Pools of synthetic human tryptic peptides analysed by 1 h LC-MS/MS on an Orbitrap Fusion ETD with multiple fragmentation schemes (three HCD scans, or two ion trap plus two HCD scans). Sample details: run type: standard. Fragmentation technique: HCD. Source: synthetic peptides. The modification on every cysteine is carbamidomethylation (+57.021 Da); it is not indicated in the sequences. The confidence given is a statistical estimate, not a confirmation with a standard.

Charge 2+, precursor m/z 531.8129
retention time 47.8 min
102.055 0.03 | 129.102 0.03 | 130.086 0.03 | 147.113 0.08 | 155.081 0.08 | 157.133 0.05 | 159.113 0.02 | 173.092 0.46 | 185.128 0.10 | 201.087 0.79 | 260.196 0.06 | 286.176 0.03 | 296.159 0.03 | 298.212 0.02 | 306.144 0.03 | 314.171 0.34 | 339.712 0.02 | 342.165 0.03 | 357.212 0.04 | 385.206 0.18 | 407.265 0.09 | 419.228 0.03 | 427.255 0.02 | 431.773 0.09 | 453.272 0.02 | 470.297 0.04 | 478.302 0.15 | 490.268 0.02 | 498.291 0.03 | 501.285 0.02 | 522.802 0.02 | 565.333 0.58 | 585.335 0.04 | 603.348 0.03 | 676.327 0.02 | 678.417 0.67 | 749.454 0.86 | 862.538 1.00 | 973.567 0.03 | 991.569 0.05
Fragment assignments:
mz,ion
147.113,y1
260.196,y2
407.265,y3
478.302,y4
565.333,y5
678.417,y6
339.712,y6++
749.454,y7
862.538,y8
431.773,y8++
201.087,b2
314.171,b3
385.206,b4
498.291,b5
129.102,y1-H2O
130.086,y1-NH3
973.567,y9-H2O
296.159,b3-H2O
173.092,a2
286.176,a3
357.212,a4
470.297,a5
522.802,precursor-H2O++
157.133,int(LA-CO)
185.128,int(LA)
298.212,int(LAL)
306.144,int(SAF)
419.228,int(LSAF)
427.255,int(ELAL)
102.055,imm. E
Interpretation: AELALSAFLK
Confidence in the match: very strong
Also possible: n/a
Modified residues: none | Formula: C50H83N11O14 | Calculated monoisotopic mass: 1061.6121 Da | Mass error: -0.8 ppm | Matched intensity: 95% | Bonds covered: 8 of 9